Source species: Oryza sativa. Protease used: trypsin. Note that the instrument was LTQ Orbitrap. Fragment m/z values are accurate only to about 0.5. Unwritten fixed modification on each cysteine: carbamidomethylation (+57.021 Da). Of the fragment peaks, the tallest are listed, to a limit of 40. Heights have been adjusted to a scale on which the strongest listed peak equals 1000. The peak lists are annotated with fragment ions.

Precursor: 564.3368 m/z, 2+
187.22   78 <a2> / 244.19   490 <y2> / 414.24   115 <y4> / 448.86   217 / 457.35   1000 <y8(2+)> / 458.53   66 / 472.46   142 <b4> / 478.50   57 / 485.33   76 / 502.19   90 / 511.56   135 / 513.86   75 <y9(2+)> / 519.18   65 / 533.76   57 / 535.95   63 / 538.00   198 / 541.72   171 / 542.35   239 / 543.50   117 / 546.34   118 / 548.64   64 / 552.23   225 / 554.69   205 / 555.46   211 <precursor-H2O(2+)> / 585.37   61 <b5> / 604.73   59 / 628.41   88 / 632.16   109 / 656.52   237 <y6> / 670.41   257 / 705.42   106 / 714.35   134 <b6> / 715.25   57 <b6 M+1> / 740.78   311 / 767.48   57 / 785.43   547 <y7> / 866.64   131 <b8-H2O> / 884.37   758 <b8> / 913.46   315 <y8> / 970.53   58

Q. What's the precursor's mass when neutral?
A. The expression (m/z − 1.00728) × 2 evaluates to 1126.659 Da.

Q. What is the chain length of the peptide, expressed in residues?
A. 10 residues in total.

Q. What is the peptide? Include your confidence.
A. TLKEIEAVPK, secure, 99%